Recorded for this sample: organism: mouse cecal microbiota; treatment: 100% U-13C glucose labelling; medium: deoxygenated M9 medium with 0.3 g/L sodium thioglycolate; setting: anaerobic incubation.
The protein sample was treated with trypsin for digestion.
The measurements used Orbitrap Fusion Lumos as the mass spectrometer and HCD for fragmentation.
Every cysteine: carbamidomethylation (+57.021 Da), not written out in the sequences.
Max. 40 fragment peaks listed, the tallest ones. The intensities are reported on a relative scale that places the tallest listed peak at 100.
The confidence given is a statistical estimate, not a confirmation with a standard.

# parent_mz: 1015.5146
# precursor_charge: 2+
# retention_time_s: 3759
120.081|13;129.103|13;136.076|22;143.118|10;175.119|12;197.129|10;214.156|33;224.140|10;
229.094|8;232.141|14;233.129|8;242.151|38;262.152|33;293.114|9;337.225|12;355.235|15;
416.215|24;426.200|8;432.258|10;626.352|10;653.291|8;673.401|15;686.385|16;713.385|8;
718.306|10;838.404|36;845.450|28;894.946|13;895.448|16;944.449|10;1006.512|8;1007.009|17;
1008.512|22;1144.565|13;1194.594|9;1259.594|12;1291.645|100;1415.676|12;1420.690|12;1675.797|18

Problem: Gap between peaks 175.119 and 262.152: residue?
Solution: Gap 87.033: serine (S), residue mass 87.032.

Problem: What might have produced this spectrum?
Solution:
- QILPYGVDTVYKFEDSR | 99%

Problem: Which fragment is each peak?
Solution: 175.119: y1, 262.152: y2, 653.291: y5, 944.449: y7, 1144.565: y9, 1259.594: y10, 1415.676: y12, 1675.797: y14, 838.404: y14^2, 894.946: y15^2, 242.151: b2, 355.235: b3, 224.140: b2-H2O, 337.225: b3-H2O, 214.156: a2, 1006.512: precursor-H2O^2, 1007.009: precursor-NH3^2, 120.081: Imm-F, 136.076: Imm-Y, 895.448: y15^2 iso1
Likely interfering peptide: GLGSEYEPWYGDQLTVGR, 2+, precursor 1013.98. Ions: 232.141: y2, 432.258: y4, 673.401: y6, 845.450: y8, 1008.512: y9, 1194.594: y10, 1291.645: y11, 1420.690: y12